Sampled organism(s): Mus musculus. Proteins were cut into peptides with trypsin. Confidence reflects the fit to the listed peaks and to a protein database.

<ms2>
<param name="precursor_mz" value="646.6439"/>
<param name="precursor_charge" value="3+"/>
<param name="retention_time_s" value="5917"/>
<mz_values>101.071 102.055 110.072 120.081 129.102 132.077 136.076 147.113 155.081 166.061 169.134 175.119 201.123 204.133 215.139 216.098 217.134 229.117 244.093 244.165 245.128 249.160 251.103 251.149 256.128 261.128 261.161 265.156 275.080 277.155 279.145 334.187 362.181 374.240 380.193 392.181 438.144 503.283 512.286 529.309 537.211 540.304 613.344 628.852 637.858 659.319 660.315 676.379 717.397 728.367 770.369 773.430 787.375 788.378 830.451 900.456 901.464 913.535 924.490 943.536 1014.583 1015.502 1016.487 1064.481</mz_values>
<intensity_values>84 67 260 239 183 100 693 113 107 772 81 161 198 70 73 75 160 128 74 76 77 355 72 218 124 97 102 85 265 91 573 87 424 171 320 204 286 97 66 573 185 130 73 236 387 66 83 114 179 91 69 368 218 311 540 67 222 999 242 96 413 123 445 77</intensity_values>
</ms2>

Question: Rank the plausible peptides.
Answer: {"NC(+57.02)YVSQQDLGPFPSGIR": "99%"}

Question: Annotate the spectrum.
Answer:
175.12,y1
529.31,y5
265.16,y5++
676.38,y6
773.43,y7
830.45,y8
943.54,y9
275.08,b2
438.14,b3
537.21,b4
512.29,y5-NH3
101.07,imm(Q)
120.08,imm(F)
136.08,imm(Y)

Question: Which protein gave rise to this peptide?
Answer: Sphingomyelin phosphodiesterase 2 (Smpd2, O70572), residues 220 to 236.

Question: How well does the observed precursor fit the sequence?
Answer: The computed m/z is 646.6440; the error is therefore -0.1 ppm.